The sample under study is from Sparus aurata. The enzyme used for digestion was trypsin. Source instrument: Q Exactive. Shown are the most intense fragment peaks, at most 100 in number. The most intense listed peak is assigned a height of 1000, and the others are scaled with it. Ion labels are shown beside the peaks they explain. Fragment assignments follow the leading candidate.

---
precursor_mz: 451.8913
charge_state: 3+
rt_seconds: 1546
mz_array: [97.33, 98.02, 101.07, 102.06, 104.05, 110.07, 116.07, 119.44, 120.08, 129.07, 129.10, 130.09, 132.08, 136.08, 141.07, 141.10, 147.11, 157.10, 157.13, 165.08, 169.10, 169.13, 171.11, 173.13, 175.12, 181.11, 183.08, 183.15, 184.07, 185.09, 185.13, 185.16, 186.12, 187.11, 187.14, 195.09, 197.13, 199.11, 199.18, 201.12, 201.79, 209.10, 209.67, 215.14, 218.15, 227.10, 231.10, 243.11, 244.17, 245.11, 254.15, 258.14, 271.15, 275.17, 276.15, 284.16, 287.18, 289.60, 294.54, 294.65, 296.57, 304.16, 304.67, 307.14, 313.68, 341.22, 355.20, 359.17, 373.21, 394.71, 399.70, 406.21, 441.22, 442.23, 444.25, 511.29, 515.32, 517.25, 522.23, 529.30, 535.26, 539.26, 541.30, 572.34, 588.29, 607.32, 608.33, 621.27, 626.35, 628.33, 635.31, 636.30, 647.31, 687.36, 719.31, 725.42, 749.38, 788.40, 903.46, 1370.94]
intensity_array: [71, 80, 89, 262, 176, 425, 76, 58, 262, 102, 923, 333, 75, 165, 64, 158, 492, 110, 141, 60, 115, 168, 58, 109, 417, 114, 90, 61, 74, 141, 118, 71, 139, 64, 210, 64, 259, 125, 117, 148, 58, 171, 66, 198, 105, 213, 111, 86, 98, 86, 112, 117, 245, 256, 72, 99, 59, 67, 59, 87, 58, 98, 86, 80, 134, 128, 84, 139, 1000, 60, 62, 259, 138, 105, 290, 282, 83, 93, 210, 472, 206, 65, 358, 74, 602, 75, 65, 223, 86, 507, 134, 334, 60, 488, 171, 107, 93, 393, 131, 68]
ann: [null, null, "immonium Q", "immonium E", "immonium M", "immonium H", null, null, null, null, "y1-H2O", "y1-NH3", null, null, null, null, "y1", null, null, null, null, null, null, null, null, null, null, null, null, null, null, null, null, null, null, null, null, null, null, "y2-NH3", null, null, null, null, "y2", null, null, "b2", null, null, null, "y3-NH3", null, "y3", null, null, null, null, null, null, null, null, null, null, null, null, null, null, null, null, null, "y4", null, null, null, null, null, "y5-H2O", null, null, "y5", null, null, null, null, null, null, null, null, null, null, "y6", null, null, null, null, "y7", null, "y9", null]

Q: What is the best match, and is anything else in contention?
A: NQAHGPLTEMGAK
Posterior probability: 0.99
Also possible: none
Probable co-eluting peptide: GKLETPVSPAPEK, 3+, precursor 451.59. Ions: 186.12 is b2, 276.15 is y2, 373.21 is y3, 444.25 is y4, 529.30 is b5, 541.30 is y5, 626.35 is b6, 628.33 is y6, 725.42 is b7